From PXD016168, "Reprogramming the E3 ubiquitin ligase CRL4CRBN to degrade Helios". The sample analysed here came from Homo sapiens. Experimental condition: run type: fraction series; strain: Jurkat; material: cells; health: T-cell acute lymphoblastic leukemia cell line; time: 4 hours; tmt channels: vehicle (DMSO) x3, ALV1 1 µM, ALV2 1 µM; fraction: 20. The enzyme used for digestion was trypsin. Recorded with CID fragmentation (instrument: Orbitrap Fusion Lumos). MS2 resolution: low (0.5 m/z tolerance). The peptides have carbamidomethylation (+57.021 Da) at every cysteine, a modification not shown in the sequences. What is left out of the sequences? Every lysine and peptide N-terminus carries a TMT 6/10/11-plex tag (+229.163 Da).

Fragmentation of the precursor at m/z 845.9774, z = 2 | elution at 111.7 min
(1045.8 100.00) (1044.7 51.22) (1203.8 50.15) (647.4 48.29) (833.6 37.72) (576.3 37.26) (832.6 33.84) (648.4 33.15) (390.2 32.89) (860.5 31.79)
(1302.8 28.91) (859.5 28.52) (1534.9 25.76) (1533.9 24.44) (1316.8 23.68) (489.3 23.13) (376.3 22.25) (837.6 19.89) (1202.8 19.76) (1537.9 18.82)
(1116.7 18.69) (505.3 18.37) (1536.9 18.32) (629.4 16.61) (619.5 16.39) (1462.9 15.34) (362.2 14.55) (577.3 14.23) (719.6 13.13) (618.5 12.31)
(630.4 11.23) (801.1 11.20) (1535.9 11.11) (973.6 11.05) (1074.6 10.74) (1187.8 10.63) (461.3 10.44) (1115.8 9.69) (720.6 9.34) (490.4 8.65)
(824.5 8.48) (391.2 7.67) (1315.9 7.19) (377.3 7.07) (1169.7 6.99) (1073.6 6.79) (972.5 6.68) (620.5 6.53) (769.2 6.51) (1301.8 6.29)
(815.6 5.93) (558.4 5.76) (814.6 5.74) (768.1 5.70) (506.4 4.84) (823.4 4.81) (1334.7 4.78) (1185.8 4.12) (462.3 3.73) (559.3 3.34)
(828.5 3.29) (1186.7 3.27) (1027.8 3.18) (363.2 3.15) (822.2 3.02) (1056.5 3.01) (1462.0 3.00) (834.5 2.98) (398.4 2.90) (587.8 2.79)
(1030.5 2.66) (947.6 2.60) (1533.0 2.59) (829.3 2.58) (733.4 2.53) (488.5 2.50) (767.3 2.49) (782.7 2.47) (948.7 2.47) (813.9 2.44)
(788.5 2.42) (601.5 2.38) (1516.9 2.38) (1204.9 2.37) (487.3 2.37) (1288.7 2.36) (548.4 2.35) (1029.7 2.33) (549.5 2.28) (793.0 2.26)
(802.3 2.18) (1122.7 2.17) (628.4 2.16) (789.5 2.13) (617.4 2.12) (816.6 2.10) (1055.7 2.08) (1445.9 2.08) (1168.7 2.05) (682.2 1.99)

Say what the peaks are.
376.3 is y1 +K; 505.3 is y2 +E; 618.5 is y3 +I; 719.6 is y4 +T; 832.6 is y5 +L; 947.6 is y6 +D; 1044.7 is y7 +P; 1115.8 is y8 +A; 1202.8 is y9 +S; 1301.8 is y10 +V; 390.2 is b1 +C; 489.3 is b2 +V; 576.3 is b3 +S; 647.4 is b4 +A; 859.5 is b6 +PD; 972.5 is b7 +L; 1073.6 is b8 +T; 1186.7 is b9 +I; 1315.9 is b10 +E; 487.3 is y2-H2O; 601.5 is y3-NH3; 814.6 is y5-H2O; 815.6 is y5-NH3; 629.4 is b4-H2O; 1055.7 is b8-H2O; 1168.7 is b9-H2O; 362.2 is a1; 461.3 is a2; 548.4 is a3; 619.5 is a4; 377.3 is y1 13C; 391.2 is b1 13C; 490.4 is b2 13C; 506.4 is y2 13C; 577.3 is b3 13C; 816.6 is y5-NH3 13C

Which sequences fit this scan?
CVSAPDLTIEK
Match probability: 99%
Alternative assignments: none